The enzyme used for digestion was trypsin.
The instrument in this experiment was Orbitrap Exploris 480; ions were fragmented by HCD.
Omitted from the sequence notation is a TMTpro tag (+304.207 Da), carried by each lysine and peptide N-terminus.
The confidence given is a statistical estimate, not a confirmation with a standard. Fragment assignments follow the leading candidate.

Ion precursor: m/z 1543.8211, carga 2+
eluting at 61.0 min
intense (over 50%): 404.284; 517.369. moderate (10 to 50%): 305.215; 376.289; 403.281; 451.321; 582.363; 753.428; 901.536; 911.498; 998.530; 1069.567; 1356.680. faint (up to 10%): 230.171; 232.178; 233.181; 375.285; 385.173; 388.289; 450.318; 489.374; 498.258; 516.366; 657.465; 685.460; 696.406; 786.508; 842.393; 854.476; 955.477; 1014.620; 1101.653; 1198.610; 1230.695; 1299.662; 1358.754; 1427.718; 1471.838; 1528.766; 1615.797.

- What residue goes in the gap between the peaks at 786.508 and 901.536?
  Difference 115.028, in line with aspartate (D) (residue mass 115.027).

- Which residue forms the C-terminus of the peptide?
  Residue: lysine (K).

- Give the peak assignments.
  y1 451.32, y2 582.36, y3 696.41, y4 753.43, y5 854.48, y6 911.50, y7 998.53, y8 1069.57, y9 1198.61, y10 1299.66, y11 1356.68, y12 1427.72, y13 1528.77, y14 1615.80, b1 404.28, b2 517.37, b4 685.46, b5 786.51, b6 901.54, b7 1014.62, b8 1101.65, b9 1230.70, b10 1358.75, b11 1471.84, a1 376.29, a2 489.37, a4 657.47, internal-PATD 385.17, internal-PATDL 498.26, tag ion 305.22

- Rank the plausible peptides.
  VIPATDLSEQISTAGTEASGTGNMK
Confidence in the match: very high, 99%

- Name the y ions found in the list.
  y1, y2, y3, y4, y5, y6, y7, y8, y9, y10, y11, y12, y13 and y14.